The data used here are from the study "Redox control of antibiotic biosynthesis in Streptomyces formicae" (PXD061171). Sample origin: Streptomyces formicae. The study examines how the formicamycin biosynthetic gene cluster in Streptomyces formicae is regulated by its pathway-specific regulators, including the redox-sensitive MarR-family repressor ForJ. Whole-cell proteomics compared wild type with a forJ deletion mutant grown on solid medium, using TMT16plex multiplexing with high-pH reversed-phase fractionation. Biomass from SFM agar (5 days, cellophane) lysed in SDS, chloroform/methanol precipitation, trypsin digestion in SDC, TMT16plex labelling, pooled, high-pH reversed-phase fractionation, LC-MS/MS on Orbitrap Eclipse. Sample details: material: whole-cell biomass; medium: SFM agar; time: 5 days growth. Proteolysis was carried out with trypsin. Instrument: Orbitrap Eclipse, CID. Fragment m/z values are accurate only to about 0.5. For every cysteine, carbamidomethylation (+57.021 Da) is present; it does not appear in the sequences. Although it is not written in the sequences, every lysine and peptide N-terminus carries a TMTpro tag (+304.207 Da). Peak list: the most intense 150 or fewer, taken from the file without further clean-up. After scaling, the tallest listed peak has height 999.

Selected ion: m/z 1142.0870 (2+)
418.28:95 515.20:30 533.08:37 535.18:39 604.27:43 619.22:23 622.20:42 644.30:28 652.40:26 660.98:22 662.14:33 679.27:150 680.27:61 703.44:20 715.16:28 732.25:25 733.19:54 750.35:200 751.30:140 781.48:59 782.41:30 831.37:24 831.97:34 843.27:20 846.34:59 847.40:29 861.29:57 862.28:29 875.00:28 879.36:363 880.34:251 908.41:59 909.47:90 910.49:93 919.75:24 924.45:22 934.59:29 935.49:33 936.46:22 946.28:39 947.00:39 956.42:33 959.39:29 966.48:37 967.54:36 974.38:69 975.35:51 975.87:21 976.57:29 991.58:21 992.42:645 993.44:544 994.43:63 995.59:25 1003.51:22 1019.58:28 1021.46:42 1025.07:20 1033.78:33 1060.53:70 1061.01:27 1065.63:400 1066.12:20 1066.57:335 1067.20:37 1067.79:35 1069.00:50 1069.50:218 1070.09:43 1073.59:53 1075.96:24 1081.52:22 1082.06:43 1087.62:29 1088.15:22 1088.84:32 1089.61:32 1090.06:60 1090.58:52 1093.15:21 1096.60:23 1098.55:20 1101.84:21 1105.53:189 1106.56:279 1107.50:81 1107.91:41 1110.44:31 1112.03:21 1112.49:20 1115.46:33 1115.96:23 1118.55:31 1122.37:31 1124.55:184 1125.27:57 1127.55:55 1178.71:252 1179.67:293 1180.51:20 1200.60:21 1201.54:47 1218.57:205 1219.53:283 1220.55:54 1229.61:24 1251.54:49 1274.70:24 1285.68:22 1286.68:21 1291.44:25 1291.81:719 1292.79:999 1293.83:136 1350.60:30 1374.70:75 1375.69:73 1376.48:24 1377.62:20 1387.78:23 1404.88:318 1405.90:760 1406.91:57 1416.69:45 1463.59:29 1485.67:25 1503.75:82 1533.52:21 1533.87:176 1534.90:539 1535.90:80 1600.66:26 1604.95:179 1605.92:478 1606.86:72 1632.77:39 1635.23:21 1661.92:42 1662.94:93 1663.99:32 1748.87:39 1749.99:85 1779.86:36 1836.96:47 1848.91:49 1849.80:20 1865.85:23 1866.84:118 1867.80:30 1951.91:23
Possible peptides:
1. LSFEQGVLILEAGSSDDAQ (99%)
PTMs: only the fixed ones | Elemental formula: C93[13C]7H160N22[15N]2O36 | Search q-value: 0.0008 | Observed mass: 2282.159 Da | Order not shown by the fragments: S2-F3, S15-Q19
Fragment matches:
ion	m/z
b1	418.28
y5	535.18
y6-H2O	604.27
y6	622.20
b3	652.40
y7	679.27
y7 13C	680.27
y8	750.35
b4	781.48
b4 13C	782.41
y9	879.36
y9 13C	880.34
b5	909.47
b6	966.48
y10-H2O	974.38
y10	992.42
b7	1065.63
y11	1105.53
b8	1178.71
y12-H2O	1200.60
y12-NH3	1201.54
y12	1218.57
b9-NH3	1274.70
b9	1291.81
y14	1374.70
y14 13C	1375.69
b10-NH3	1387.78
b10	1404.88
b11	1533.87
b12	1604.95
b13	1661.92
y18-NH3	1848.91
y18-NH3 13C	1849.80
y18	1865.85